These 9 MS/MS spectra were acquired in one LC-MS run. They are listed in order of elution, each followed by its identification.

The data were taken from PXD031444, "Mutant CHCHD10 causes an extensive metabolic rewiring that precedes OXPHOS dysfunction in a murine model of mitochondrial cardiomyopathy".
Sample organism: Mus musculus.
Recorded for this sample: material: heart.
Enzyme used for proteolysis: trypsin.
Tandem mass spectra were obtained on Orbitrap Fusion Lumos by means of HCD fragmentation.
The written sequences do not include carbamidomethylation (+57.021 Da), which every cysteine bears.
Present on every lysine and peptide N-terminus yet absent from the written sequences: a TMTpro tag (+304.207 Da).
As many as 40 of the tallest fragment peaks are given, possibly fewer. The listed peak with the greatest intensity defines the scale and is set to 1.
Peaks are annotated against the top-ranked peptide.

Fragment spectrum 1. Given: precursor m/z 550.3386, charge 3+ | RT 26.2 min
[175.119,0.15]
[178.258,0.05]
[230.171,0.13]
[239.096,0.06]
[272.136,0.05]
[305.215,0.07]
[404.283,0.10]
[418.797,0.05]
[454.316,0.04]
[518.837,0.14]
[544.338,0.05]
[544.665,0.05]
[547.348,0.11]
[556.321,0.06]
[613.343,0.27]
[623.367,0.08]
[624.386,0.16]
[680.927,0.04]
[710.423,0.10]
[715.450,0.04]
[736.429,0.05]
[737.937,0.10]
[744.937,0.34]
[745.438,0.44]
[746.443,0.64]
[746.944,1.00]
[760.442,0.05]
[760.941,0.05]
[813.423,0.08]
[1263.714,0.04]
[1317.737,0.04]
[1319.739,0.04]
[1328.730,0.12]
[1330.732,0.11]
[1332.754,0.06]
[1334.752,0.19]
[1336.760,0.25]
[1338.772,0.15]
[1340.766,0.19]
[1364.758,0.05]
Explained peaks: y1 (175.12); y5 (556.32); y6 (613.34); y8 (813.42); y9(2+) (623.37); b1 (404.28); b2(2+) (418.80); b3(2+) (454.32); b4(2+) (518.84); b5(2+) (547.35); b7(2+) (624.39); b8(2+) (680.93); y2-NH3 (272.14); p-H2O(3+) (544.34); p-NH3(3+) (544.67); cleaved tag (305.22)
Candidate peptides:
1) VKAEGPGLNR - high
PTMs: only the fixed ones
Formula: C60[13C]14H127N17[15N]4O20
Share of listed intensity explained: 26%
From protein: Filamin-A (Flna, Q8BTM8)
Protein positions: 875-884
Measured neutral mass: 1647.994 Da

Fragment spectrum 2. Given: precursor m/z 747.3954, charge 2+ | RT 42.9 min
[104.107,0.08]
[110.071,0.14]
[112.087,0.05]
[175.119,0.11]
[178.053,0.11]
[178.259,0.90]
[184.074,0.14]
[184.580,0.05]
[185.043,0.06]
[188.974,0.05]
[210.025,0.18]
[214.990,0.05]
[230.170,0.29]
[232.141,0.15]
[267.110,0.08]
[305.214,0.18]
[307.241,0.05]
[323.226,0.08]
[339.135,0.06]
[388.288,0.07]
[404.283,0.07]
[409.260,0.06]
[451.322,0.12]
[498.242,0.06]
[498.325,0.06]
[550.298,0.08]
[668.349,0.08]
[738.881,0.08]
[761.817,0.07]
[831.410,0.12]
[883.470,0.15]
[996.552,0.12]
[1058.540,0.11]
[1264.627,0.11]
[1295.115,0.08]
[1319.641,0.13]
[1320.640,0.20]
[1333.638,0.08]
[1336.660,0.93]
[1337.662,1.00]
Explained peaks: y1 (175.12); y2 (232.14); y4 (498.24); y6 (668.35); y7 (831.41); y9 (1058.54); b2 (550.30); b5 (883.47); b6 (996.55); p-NH3(2+) (738.88); H immonium (110.07); R-NH3 immonium (112.09); cleaved tag (305.21)
Candidate peptides:
1) MNLYGLHEGR - high
PTMs: only the fixed ones
Formula: C59[13C]7H105N17[15N]2O18S
Share of listed intensity explained: 22%
Measured neutral mass: 1492.776 Da

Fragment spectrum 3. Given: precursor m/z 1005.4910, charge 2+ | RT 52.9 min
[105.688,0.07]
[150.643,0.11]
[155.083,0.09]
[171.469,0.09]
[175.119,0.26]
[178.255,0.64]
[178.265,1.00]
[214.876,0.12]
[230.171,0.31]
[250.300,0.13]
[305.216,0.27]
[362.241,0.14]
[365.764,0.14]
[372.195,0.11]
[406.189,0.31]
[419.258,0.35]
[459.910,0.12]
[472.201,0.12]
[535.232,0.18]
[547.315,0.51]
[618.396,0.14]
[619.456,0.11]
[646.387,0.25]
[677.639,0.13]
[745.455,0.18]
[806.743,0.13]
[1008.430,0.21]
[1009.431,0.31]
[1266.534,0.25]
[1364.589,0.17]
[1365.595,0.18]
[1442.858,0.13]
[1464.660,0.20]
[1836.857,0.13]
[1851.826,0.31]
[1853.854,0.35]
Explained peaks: y1 (175.12); y3 (406.19); y4 (535.23); y8 (1008.43); y11 (1364.59); b1 (419.26); b2 (547.32); b3 (646.39); b4 (745.46); a3 (618.40); cleaved tag (305.22); y11+i (1365.60)
Candidate peptides:
1) NQVVQEICAEEACR - high
PTMs: only the fixed ones
Formula: C75[13C]7H137N23[15N]2O29S2
Share of listed intensity explained: 37%
From protein: Collagen alpha-6(VI) chain (Col6a6, Q8C6K9)
Protein positions: 603-616
Measured neutral mass: 2008.967 Da

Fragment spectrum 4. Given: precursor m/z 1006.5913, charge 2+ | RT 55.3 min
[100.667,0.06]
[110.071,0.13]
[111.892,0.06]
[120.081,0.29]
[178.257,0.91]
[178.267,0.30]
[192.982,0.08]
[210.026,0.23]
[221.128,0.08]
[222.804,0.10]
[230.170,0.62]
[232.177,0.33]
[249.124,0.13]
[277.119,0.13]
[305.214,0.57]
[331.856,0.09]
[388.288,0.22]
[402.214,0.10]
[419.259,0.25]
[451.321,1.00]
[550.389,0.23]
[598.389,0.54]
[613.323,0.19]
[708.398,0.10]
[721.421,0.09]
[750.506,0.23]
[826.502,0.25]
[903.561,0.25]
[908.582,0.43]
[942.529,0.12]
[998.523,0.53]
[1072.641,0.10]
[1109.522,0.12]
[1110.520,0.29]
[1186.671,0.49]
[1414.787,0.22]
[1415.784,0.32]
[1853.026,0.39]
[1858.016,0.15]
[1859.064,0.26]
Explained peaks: y1 (451.32); y2 (598.39); y4 (826.50); b1 (419.26); b3 (908.58); b5 (1186.67); b7 (1414.79); F immonium (120.08); cleaved tag (305.21); b7+i (1415.78)
Candidate peptides:
1) NGKYDLDFK - high
PTMs: only the fixed ones
Formula: C74[13C]21H149N15[15N]6O25
Share of listed intensity explained: 40%
From protein: Beta-enolase (Eno3, P21550)
Protein positions: 254-262
Measured neutral mass: 2011.168 Da

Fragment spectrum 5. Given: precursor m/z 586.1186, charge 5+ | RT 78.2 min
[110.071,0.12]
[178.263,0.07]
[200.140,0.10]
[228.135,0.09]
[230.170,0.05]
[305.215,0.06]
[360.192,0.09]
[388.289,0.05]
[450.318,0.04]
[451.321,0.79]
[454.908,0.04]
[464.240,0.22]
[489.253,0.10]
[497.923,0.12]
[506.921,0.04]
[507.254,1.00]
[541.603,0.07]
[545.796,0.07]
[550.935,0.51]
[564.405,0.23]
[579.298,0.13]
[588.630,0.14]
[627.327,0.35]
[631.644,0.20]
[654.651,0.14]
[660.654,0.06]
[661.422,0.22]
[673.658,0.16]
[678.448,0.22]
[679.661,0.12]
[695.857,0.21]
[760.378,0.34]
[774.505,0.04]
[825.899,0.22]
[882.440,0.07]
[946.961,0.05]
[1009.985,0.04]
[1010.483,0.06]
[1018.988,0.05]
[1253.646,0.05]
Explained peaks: y1 (451.32); y2 (564.41); y3 (678.45); b6(2+) (489.25); b7(2+) (545.80); b8 (1253.65); b8(2+) (627.33); b9(2+) (695.86); b9(3+) (464.24); b10(2+) (760.38); b10(3+) (507.25); b11(2+) (825.90); b11(3+) (550.94); b12(2+) (882.44); b12(3+) (588.63); b13(2+) (946.96); b13(3+) (631.64); b14(3+) (660.65); b15(2+) (1018.99); b15(3+) (679.66); y3-NH3 (661.42); y4-NH3 (774.51); b15-H2O(2+) (1009.99); b15-NH3(2+) (1010.48); internal IN-CO (200.14); internal IN (228.14); H immonium (110.07); cleaved tag (305.22)
Candidate peptides:
1) TREGNDLYHEMIESGVINLK - high
PTMs: only the fixed ones
Formula: C115[13C]14H210N30[15N]4O40S
Share of listed intensity explained: 85%
From protein: ATP synthase F(1) complex catalytic subunit beta, mitochondrial (Atp5f1b, P56480)
Protein positions: 240-259
Measured neutral mass: 2925.557 Da

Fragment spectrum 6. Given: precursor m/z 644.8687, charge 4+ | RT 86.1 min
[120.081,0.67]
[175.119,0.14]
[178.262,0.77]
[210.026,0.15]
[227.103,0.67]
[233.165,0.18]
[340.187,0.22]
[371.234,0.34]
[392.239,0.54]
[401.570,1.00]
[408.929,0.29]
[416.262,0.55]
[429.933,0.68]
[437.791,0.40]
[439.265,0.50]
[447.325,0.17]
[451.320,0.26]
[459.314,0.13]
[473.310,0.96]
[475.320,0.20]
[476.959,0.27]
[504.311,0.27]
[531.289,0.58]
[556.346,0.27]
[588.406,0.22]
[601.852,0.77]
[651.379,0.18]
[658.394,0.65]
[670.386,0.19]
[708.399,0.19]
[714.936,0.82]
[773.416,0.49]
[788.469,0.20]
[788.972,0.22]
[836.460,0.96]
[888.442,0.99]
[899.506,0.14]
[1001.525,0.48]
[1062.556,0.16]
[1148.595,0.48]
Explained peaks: y1 (175.12); y4 (416.26); y5 (531.29); y7 (773.42); y8 (888.44); y9 (1001.53); y10 (1148.60); b2(2+) (437.79); b3(2+) (473.31); b5(2+) (601.85); b5(3+) (401.57); b6(2+) (658.39); b6(3+) (439.27); b7(2+) (714.94); b7(3+) (476.96); b8(2+) (788.47); F immonium (120.08); b8(2+)+i (788.97)
Candidate peptides:
1) KHAPCILFIDEIDAIGR - high
PTMs: only the fixed ones
Formula: C104[13C]14H192N26[15N]4O31S
Share of listed intensity explained: 59%
From protein: Mitochondrial inner membrane m-AAA protease component AFG3L1 (Afg3l1, Q920A7)
Protein positions: 390-406
Measured neutral mass: 2575.446 Da

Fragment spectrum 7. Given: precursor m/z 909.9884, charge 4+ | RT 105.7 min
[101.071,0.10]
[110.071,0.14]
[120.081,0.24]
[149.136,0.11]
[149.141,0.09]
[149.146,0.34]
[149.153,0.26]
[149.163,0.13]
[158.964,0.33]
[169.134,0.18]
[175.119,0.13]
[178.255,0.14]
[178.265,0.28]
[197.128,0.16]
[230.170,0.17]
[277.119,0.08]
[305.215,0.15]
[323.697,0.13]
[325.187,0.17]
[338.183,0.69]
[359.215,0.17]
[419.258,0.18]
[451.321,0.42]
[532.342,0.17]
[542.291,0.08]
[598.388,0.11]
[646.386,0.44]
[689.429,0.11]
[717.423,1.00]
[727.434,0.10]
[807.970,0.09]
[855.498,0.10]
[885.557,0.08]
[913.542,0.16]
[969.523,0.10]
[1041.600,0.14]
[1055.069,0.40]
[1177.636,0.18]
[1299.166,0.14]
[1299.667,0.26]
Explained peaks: y1 (175.12); y2 (338.18); b1 (419.26); b2 (532.34); b3 (646.39); b4 (717.42); b6 (913.54); b7 (1041.60); a4 (689.43); internal PVQ (325.19); Q immonium (101.07); H immonium (110.07); F immonium (120.08); cleaved tag (305.22)
Candidate peptides:
1) NLNAPVQPFEDPEHMKNVIALAFDYR - fairly high
PTMs: only the fixed ones
Formula: C153[13C]14H256N38[15N]4O46S
Share of listed intensity explained: 45%
From protein: Prolow-density lipoprotein receptor-related protein 1 (Lrp1, Q91ZX7)
Protein positions: 2220-2245
Measured neutral mass: 3635.924 Da

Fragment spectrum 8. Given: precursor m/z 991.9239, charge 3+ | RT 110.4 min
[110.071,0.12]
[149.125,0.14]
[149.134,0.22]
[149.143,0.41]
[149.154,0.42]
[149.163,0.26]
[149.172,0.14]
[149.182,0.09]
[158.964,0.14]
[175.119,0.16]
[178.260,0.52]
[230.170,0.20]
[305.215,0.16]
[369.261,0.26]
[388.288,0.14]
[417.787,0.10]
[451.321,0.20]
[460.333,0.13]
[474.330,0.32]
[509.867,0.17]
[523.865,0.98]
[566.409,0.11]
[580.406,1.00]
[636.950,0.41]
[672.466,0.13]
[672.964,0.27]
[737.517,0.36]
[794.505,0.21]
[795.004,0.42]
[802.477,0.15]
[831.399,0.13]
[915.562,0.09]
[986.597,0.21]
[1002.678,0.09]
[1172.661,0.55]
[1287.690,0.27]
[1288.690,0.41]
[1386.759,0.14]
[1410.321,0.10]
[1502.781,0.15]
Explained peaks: y1 (175.12); y7 (802.48); y8 (915.56); y9 (986.60); y11 (1172.66); y12 (1287.69); y13 (1386.76); b1 (737.52); b1(2+) (369.26); b2(2+) (417.79); b3(2+) (474.33); b4(2+) (523.87); b5(2+) (580.41); b6(2+) (636.95); b7(2+) (672.47); b9(2+) (794.51); cleaved tag (305.22); y12+i (1288.69)
Candidate peptides:
1) KPLVIIAEDVDGEALSTLVLNR - high
PTMs: only the fixed ones
Formula: C121[13C]14H231N29[15N]4O40
Share of listed intensity explained: 56%
From protein: 60 kDa heat shock protein, mitochondrial (Hspd1, P63038)
Protein positions: 269-290
Measured neutral mass: 2972.750 Da

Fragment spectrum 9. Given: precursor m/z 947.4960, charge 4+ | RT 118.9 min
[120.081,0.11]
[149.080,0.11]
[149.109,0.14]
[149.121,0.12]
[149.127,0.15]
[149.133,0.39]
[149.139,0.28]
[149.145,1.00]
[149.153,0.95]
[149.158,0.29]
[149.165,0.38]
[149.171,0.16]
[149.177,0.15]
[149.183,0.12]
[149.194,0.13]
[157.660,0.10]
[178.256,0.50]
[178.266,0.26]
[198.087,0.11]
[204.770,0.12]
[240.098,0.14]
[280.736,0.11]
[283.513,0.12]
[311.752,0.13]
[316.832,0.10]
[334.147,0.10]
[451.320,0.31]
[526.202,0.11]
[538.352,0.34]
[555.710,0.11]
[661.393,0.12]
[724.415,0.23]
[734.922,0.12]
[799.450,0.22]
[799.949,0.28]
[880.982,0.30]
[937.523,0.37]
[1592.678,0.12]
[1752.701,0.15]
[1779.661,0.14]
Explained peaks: y1 (451.32); y2 (538.35); y4 (724.42); b6(2+) (661.39); b7(2+) (734.92); b8(2+) (799.45); b9(2+) (880.98); b10(2+) (937.52); F immonium (120.08); b8(2+)+i (799.95)
Candidate peptides:
1) IMKPQDFEYIWQNFVEQEEGESK - fairly high
PTMs: only the fixed ones
Formula: C154[13C]21H263N33[15N]6O51S
Share of listed intensity explained: 26%
From protein: C->U-editing enzyme APOBEC-2 (Apobec2, Q9WV35)
Protein positions: 178-200
Measured neutral mass: 3785.955 Da